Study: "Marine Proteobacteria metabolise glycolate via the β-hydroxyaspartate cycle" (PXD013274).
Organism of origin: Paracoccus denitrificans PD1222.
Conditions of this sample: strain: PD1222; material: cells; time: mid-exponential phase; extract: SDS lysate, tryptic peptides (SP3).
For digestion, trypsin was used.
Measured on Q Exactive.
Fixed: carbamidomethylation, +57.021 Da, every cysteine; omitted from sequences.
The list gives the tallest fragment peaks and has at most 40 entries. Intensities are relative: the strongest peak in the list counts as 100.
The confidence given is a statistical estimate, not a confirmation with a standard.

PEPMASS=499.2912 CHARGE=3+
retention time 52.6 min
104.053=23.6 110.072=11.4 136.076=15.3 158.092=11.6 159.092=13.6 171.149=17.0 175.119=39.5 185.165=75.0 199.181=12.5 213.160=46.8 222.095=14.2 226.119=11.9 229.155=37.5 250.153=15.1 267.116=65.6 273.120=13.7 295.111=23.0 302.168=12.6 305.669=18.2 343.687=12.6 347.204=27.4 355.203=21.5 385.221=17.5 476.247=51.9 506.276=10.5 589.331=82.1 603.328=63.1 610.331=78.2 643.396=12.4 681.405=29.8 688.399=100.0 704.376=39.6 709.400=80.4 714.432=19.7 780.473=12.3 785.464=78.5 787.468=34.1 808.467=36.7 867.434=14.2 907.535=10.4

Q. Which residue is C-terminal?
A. Arginine (R).

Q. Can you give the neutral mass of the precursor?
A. 1494.852 Da, calculated as (m/z − 1.00728) × 3.

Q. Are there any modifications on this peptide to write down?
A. Negative.

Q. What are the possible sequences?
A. LRDPQVVVLETAR (0.99)

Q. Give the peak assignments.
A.
- y1, 175.119
- y3, 347.204
- y4, 476.247
- y5, 589.331
- y6, 688.399
- y7, 787.468
- b3, 385.221
- b5, 610.331
- b5 2+, 305.669
- b6, 709.400
- b6 2+, 355.203
- b7, 808.467
- b8, 907.535
- y1-NH3, 158.092
- a6, 681.405
- a7, 780.473
- int VL-CO, 185.165
- int VL, 213.160
- int PQ, 226.119
Another precursor seems to contribute: MYTPSLMR/2 at m/z 499.74, with b2 295.111, y4 506.276, y5 603.328, y6 704.376, y7 867.434